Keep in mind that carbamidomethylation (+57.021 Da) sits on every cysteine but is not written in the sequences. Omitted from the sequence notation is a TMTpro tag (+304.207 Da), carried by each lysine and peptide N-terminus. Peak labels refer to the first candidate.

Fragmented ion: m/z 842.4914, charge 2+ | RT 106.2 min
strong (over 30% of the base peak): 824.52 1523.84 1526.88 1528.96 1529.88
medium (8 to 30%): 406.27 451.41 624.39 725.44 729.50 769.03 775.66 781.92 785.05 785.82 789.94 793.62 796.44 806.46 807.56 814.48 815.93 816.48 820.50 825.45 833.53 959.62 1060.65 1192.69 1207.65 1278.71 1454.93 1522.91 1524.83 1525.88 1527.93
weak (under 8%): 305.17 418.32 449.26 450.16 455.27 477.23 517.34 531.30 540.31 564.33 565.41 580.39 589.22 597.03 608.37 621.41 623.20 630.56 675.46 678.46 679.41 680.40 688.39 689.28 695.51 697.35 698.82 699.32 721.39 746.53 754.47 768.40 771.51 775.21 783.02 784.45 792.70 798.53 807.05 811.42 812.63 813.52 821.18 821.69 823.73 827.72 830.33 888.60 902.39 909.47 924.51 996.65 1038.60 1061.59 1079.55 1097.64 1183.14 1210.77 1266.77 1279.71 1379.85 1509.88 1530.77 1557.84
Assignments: 406.27 (b(1)), 449.26 (a(2)), 477.23 (b(2)), 624.39 (b(3)), 688.39 (y(5)), 697.35 (a(4)), 725.44 (b(4)), 768.40 (a(5)), 775.66 (y(6)), 796.44 (b(5)), 833.53 (prec-H2O++), 888.60 (y(7)), 909.47 (b(6)), 959.62 (y(8)), 996.65 (b(7)), 1060.65 (y(9)), 1061.59 (y(9) 13C), 1079.55 (b(8)-H2O), 1097.64 (b(8)), 1192.69 (b(9)-H2O), 1207.65 (y(10)), 1210.77 (b(9)), 1278.71 (y(11)), 1279.71 (y(11) 13C), 1509.88 (b(11))
ID: TAFTALSTLWLR
Confidence in the match: 0.99
Molecular formula: C73[13C]7H127N17[15N]2O20
Calculated mass: 1682.9680 Da
Precursor mass error: +0.1 ppm
Backbone bonds with an ion: 10 of 11
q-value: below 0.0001
Protein's organism: Streptomyces formicae

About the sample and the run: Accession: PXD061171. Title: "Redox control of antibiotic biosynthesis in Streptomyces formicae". Sample organism: Streptomyces formicae. Conditions of this sample: material: whole-cell biomass; medium: SFM agar; time: 5 days growth. Protease used: trypsin. Mass spectrometer Orbitrap Eclipse, fragmentation CID. Expect fragment mass errors of up to 0.5 m/z.